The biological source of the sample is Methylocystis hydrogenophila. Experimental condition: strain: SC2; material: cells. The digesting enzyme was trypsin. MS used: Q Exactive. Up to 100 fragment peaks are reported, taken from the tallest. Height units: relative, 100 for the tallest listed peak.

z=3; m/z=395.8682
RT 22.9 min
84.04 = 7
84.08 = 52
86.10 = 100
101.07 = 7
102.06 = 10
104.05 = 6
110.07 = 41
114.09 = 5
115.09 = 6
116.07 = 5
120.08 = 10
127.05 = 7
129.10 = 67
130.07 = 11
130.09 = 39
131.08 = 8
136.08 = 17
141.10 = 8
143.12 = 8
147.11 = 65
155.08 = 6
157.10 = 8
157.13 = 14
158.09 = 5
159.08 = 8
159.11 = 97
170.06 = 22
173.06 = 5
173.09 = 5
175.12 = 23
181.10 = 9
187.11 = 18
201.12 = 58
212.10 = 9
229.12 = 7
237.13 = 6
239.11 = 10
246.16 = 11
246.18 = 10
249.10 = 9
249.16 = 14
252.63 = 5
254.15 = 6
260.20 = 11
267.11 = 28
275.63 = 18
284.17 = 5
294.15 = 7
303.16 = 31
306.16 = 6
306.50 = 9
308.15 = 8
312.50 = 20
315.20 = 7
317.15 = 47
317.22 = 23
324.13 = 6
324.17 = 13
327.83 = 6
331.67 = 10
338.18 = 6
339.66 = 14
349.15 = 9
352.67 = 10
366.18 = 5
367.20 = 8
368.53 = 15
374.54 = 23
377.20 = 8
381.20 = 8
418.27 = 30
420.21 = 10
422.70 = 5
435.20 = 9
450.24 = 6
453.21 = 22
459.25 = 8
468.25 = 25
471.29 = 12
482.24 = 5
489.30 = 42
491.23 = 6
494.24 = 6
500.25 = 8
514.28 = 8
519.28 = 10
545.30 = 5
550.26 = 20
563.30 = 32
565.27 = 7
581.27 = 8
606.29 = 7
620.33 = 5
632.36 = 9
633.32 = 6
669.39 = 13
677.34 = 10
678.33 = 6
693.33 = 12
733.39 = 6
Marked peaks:
ion	m/z
y1 +K	147.11
y2 +L	260.20
y3 +G	317.22
y3^2+	159.11
y4 +T	418.27
y5 +A	489.30
y7 +PM(ox)	733.39
y7^2+	367.20
y9^2+ +HE	500.25
b2 +SV	187.11
b3 +H	324.17
b4 +E	453.21
b5 +P	550.26
b5^2+	275.63
b6^2+ +M(ox)	349.15
b8^2+ +AT	435.20
y1-H2O	129.10
y1-NH3	130.09
y4-NH3^2+	201.12
y5-H2O	471.29
y7-CH4SO	669.39
y9-CH4SO^2+	468.25
b3-H2O	306.16
precursor-CH4SO^3+	374.54
internal-TG-CO	131.08
internal-AT-H2O	155.08
internal-TG	159.08
internal-AT	173.09
internal-VH	237.13
internal-HE-CO	239.11
internal-HE-H2O	249.10
internal-HE	267.11
internal-VHE	366.18
E-H2O immonium	84.04
K-NH3 immonium	84.08
L/I immonium	86.10
E immonium	102.06
M immonium	104.05
H immonium	110.07
Putative IDs:
1) SVHEPM(ox)ATGLK (firm, 99%)
Matched intensity: 60%
Bond coverage: 9 of 10